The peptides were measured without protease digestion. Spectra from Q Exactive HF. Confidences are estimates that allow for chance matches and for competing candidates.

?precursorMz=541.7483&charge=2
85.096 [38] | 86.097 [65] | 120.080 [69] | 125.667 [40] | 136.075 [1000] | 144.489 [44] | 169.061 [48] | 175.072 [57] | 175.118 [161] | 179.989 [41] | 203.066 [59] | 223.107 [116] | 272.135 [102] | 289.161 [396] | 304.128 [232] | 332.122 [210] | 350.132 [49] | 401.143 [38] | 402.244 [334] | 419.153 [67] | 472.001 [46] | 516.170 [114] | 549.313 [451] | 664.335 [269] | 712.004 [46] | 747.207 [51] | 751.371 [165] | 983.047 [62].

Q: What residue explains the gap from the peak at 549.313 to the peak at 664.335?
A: A difference of 115.022 is observed; it matches aspartate (D), residue mass 115.027.

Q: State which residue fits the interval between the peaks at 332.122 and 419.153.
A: Gap of 87.031 observed, consistent with residue mass 87.032 for serine (S).

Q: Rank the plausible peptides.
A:
  [Gln->pyro-Glu]-QGYSDFINR 99%

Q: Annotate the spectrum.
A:
| m/z | ion |
|---|---|
| 86.097 | imm(L/I) |
| 120.080 | imm(F) |
| 136.075 | imm(Y) |
| 169.061 | b(2) |
| 175.072 | int. SD-CO |
| 175.118 | y(1) |
| 203.066 | int. SD |
| 272.135 | y(2)-NH3 |
| 289.161 | y(2) |
| 304.128 | a(3) |
| 332.122 | b(3) |
| 350.132 | int. SDF |
| 401.143 | b(4)-H2O |
| 402.244 | y(3) |
| 419.153 | b(4) |
| 516.170 | b(5)-H2O |
| 549.313 | y(4) |
| 664.335 | y(5) |
| 751.371 | y(6) |

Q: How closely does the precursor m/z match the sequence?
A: The expected m/z is 541.7487, making the error -0.8 ppm.

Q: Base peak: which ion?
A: The annotation at m/z 136.075 is imm(Y), which stands for the immonium ion of tyrosine.

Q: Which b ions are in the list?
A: b2, b3 and b4.